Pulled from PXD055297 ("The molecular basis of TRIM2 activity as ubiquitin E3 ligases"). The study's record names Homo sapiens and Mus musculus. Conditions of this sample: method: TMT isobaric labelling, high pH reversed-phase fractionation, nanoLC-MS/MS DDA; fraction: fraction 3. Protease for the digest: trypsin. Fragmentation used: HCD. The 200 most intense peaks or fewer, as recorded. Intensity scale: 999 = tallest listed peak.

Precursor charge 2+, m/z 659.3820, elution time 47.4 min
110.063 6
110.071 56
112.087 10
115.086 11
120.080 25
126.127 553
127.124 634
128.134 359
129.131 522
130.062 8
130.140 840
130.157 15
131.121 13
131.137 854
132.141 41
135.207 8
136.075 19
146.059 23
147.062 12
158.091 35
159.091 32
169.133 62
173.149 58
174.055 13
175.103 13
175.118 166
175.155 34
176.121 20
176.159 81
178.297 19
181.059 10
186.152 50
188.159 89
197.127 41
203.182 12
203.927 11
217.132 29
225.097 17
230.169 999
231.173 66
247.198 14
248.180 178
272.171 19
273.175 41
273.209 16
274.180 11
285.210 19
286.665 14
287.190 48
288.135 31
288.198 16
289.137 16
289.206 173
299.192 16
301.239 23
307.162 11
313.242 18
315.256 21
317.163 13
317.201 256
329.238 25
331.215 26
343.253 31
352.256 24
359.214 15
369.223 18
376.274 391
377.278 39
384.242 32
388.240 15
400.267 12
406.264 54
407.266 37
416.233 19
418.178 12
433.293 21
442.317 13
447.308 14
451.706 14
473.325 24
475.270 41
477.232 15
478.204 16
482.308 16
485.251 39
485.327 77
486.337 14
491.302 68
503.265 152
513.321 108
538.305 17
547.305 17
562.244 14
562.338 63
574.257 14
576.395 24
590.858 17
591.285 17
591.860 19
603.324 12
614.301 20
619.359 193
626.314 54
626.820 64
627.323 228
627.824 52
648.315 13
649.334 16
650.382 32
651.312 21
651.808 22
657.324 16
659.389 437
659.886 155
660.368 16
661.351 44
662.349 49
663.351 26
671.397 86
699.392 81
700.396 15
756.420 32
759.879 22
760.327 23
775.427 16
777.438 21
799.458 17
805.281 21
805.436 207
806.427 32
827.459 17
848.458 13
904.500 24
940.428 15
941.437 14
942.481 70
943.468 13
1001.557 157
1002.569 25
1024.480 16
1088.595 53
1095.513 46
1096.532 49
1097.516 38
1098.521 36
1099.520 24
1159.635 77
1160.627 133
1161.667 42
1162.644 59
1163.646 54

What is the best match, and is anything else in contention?
[+229.1629]-SPVWGADK[+229.1629] (0.99)

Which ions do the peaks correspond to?
230.169 = cleaved tag, 131.137 = tag reporter, 130.140 = tag reporter, 127.124 = tag reporter, 126.127 = tag reporter, 129.131 = tag reporter, 376.274 = y1, 128.134 = tag reporter, 317.201 = b1, 805.436 = y5, 619.359 = y4, 289.206 = a1, 1001.557 = y7, 513.321 = b3, 699.392 = b4, 485.327 = a3, 942.481 = b7, 491.302 = y2, 231.173 = cleaved tag isotope, 562.338 = y3, 132.141 = tag reporter isotope, 377.278 = y1 isotope, 159.091 = W immonium, 756.420 = b5, 1002.569 = y7 isotope, 904.500 = y6, 827.459 = b6, 799.458 = a6, 700.396 = b4 isotope

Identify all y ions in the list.
y1, y2, y3, y4, y5, y6 and y7.

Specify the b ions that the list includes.
b1, b3, b4, b5, b6 and b7.

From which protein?
Core histone macro-H2A.1 (MACROH2A1, O75367, Homo sapiens), residues 275 to 282 (other genes whose proteins hold it: 1).

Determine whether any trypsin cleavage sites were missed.
Zero missed sites.